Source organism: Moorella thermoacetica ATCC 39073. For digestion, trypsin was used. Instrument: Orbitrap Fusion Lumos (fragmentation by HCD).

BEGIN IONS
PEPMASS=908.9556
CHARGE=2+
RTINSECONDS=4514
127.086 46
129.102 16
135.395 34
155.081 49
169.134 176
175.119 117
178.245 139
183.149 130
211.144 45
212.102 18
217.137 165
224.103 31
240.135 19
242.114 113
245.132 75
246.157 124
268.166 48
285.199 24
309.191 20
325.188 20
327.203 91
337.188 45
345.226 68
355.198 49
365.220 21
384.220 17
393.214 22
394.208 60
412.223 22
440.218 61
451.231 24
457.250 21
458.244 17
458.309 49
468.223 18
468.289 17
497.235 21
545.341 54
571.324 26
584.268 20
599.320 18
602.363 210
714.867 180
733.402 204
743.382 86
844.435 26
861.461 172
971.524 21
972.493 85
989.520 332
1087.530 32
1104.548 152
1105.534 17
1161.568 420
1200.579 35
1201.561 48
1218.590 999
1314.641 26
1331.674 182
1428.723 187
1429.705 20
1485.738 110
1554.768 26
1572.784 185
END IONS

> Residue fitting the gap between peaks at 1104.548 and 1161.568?
The gap is 57.020, which matches glycine (G), residue mass 57.021.

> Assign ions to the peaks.
127.086 internal GP-CO; 155.081 internal GP; 175.119 y1; 183.149 internal PL-CO; 211.144 internal PL; 217.137 a2; 224.103 internal SGP-H2O; 242.114 internal SGP; 245.132 b2; 246.157 y2; 268.166 internal GPL; 325.188 internal GPLG; 345.226 y3; 355.198 internal SGPL; 458.309 y4; 468.223 b5-H2O; 545.341 y5; 571.324 a6; 599.320 b6; 602.363 y6; 714.867 y14^2; 733.402 y7; 743.382 y15^2; 844.435 y8-NH3; 861.461 y8; 972.493 y9-NH3; 989.520 y9; 1087.530 y10-NH3; 1104.548 y10; 1161.568 y11; 1200.579 y12-H2O; 1201.561 y12-NH3; 1218.590 y12; 1314.641 y13-NH3; 1331.674 y13; 1428.723 y14; 1485.738 y15; 1554.768 y16-H2O; 1572.784 y16

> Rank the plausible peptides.
1. LMSGPLGGDQQMGSLVAR [99%]

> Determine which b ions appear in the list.
b2 and b6.